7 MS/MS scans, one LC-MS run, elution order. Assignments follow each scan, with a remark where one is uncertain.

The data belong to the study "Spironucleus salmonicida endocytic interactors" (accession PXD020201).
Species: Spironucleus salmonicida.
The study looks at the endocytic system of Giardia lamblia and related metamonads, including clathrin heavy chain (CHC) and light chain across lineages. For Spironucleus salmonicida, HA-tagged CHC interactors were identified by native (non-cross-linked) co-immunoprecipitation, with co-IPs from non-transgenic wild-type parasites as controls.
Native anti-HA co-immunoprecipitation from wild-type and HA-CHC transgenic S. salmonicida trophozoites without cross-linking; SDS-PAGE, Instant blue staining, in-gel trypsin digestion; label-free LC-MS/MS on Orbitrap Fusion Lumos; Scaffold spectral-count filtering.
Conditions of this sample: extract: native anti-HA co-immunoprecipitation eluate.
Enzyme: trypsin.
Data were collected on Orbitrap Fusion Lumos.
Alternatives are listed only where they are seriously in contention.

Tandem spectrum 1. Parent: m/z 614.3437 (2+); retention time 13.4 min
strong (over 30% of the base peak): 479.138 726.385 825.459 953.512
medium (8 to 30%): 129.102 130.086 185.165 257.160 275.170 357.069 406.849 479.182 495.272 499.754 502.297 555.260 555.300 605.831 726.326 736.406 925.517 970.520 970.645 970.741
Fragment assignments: y2 +QK 275.170, y4 +VQ 502.297, b6 726.385, b7 +V 825.459, b8 +Q 953.512, y1-H2O 129.102, y1-NH3 130.086, y2-H2O 257.160, y8-NH3^2+ 499.754, a2 185.165, a8 925.517, p-NH3^2+ 605.831
Plausible peptides:
- LVNRQDVQQK | 80%
Measured neutral mass: 1226.673 Da

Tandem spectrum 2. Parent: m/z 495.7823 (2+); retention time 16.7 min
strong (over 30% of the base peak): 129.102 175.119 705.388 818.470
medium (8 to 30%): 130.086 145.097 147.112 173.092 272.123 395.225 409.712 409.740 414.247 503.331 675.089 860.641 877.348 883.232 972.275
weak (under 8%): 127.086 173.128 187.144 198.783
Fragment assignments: y1 +R 175.119, y4 +SLK 503.331, y6 +SD 705.388, y7 +I 818.470, y7^2+ 409.740, b2 +TA 173.092, a2 145.097
Plausible peptides:
- TAISDSLKR | 85%
Formula: C41H75N13O15
Error: -0.5 ppm
Intensity explained: 59%
Taxon: Spironucleus salmonicida
Measured neutral mass: 989.550 Da
Residues the ladder does not order: T1-A2, S4-D5, S6-K8

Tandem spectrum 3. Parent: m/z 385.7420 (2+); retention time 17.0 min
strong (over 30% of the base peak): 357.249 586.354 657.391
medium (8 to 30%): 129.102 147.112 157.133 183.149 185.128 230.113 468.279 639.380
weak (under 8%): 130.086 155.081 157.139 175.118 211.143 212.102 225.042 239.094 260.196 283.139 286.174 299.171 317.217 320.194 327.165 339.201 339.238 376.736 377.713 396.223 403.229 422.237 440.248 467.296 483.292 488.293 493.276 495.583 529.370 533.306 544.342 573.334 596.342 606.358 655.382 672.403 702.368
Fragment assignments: y1 +K 147.112, y2 +L 260.196, y3 +P 357.249, y5 +TQ 586.354, y6 +A 657.391, b2 +LA 185.128, b3 +T 286.174, y1-H2O 129.102, y1-NH3 130.086, y3-H2O 339.238, y4-H2O 467.296, y4-NH3 468.279, y6-H2O 639.380, y6-H2O^2+ 320.194, b4-H2O 396.223, b5-H2O 493.276, b6-H2O 606.358, a2 157.133, p-H2O^2+ 376.736, internal PL-CO 183.149, internal PL 211.143, internal TQ-H2O 212.102, internal TQ 230.113, internal TQP 327.165, internal QPL 339.201, internal TQPL 440.248
Plausible peptides:
- LATQPLK | 95%
Formula: C35H63N9O10
Error: -0.4 ppm
Intensity explained: 87%
Taxon: Spironucleus salmonicida
Measured neutral mass: 769.469 Da
Residues the ladder does not order: none

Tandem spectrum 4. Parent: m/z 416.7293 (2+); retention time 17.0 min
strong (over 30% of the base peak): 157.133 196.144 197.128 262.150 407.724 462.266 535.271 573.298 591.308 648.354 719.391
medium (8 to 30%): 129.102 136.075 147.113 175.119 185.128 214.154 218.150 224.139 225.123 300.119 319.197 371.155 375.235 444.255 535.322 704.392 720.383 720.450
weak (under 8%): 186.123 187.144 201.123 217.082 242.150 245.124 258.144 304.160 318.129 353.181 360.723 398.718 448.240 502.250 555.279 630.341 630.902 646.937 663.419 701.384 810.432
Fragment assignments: y1 +R 175.119, y2 +S 262.150, y3 +L 375.235, y4 +S 462.266, y5 +E 591.308, y6 +L 704.392, b2 +QL 242.150, y2-NH3 245.124, y4-H2O 444.255, y5-H2O 573.298, b2-H2O 224.139, b2-NH3 225.123, b3-H2O 353.181, a2 214.154, p-H2O^2+ 407.724, internal SL 201.123, internal ES 217.082
Plausible peptides:
- QLESLSR | 99%
Formula: C34H61N11O13
Error: -1.2 ppm
Intensity explained: 44%
Measured neutral mass: 831.444 Da
Residues the ladder does not order: none

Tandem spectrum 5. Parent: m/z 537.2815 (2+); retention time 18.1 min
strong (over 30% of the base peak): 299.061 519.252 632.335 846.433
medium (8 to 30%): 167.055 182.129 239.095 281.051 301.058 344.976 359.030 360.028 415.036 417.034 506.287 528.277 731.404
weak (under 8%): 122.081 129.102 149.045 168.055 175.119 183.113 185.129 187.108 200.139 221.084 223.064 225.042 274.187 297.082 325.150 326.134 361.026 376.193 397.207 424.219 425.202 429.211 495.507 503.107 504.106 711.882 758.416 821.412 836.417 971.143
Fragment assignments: y1 +R 175.119, y4 +SQE 519.252, y5 +I 632.335, y6 +V 731.404, y7 +D 846.433, b3-H2O 325.150, b3-NH3 326.134, b4-H2O 424.219, b4-NH3 425.202, a2 200.139, p-H2O^2+ 528.277
Plausible peptides:
- QVDVISQER | 95%
Formula: C44H76N14O17
Error: -2.6 ppm
Intensity explained: 32%
Taxon: Spironucleus salmonicida
Measured neutral mass: 1072.548 Da
Residues the ladder does not order: Q1-V2, S6-E8

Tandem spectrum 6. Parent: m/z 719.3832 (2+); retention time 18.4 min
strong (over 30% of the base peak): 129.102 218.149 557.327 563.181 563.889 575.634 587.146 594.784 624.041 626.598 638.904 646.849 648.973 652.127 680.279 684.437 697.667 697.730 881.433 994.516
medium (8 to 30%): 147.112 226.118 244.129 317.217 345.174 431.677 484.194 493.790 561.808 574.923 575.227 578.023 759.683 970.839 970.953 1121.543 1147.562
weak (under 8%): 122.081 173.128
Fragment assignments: y1 +K 147.112, y2 +A 218.149, y3 +V 317.217, y8 881.433, y9 +L 994.516, y10^2+ +K 561.808, b5 557.327, b10 1121.543, y1-H2O 129.102, a2 173.128, internal TDK 345.174
Plausible peptides:
- VTDKLYNASEVAK | 95%
Formula: C63H104N16O22
Error: +0.5 ppm
Intensity explained: 28%
Taxon: Spironucleus salmonicida
Measured neutral mass: 1436.752 Da
Residues the ladder does not order: V1-D3, Y6-E10

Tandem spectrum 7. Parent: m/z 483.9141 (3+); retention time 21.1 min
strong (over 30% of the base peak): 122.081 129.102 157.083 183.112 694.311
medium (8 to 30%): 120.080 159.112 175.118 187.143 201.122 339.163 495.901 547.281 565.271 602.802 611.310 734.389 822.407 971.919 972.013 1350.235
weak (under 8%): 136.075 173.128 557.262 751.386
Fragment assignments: y1 +R 175.118, y4 +FQD 565.271, y5 +E 694.311, y6 +K 822.407, y9^2+ +ASL 547.281, y10^2+ +Q 611.310, y10-NH3^2+ 602.802, b3-H2O 339.163, a2 201.122, immonium F 120.080
Plausible peptides:
- EVQASLKEFQDR | 98%
Formula: C62H100N18O22
Error: -3.8 ppm
Intensity explained: 32%
Measured neutral mass: 1448.720 Da
Residues the ladder does not order: E1-V2, A4-L6, F9-D11